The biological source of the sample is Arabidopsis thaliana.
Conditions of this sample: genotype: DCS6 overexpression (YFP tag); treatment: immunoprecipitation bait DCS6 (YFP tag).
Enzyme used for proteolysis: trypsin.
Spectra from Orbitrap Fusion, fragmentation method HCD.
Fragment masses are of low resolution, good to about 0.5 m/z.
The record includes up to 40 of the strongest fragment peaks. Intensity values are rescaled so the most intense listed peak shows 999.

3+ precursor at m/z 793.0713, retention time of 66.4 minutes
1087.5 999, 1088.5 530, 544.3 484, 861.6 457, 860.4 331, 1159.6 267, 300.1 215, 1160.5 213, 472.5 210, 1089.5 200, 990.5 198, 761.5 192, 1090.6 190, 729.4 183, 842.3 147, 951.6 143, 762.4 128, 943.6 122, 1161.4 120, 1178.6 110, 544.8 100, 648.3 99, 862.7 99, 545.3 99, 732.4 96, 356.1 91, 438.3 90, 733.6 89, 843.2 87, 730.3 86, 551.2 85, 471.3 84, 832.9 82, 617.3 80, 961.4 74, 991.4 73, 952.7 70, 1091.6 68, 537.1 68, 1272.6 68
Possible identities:
* LPNPEPIVTESLPEEDEEIVK (confidence 0.99)
Modifications: none
Elemental formula: C105H169N23O39
Monoisotopic mass: 2376.1948 Da
Precursor mass error: -1.1 ppm
Matched intensity: 64%
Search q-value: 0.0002
Order not shown by the fragments: L1-E5, E10-L12, E17-K21
Fragment assignments: y4-NH3 = 471.3, y9++ = 544.3, b5 = 551.2, y5 = 617.3, b6 = 648.3, y6 = 732.4, b7 = 761.5, b8 = 860.4, y7 = 861.6, y7 isotope = 862.7, b9-H2O = 943.6, b9 = 961.4, y8 = 990.5, y8 isotope = 991.4, y9 = 1087.5, y9 isotope = 1088.5, b11-H2O = 1159.6, b11-H2O isotope = 1160.5, b12-H2O = 1272.6